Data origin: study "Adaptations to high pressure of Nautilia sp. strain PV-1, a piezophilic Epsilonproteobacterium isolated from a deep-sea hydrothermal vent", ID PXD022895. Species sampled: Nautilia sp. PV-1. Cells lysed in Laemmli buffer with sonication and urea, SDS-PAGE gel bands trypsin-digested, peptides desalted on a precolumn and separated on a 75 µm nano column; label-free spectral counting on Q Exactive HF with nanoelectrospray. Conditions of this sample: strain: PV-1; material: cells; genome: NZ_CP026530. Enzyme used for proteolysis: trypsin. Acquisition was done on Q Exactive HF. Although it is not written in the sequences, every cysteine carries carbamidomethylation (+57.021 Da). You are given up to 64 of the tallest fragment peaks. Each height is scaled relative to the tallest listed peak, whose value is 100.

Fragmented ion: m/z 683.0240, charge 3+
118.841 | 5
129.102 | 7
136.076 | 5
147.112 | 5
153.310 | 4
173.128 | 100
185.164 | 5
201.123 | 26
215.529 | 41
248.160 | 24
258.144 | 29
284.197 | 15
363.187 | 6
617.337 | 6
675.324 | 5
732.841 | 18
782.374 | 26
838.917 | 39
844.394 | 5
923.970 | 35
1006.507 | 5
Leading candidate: SIGILVDQNTSKEEGIDTK
Assignment confidence: high
Molecular formula: C86H147N23O34; Backbone bonds with an ion: 10 of 18; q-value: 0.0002; Neutral mass: 2046.050 Da; Order not shown by the fragments: S1-I2, Q8-T10, S11-I16
Annotated peaks: 147.112 is y1, 248.160 is y2, 363.187 is y3, 1006.507 is y9, 675.324 is y12++, 732.841 is y13++, 782.374 is y14++, 838.917 is y15++, 923.970 is y17++, 201.123 is b2, 258.144 is b3, 129.102 is y1-H2O, 173.128 is a2, 284.197 is internal-IGI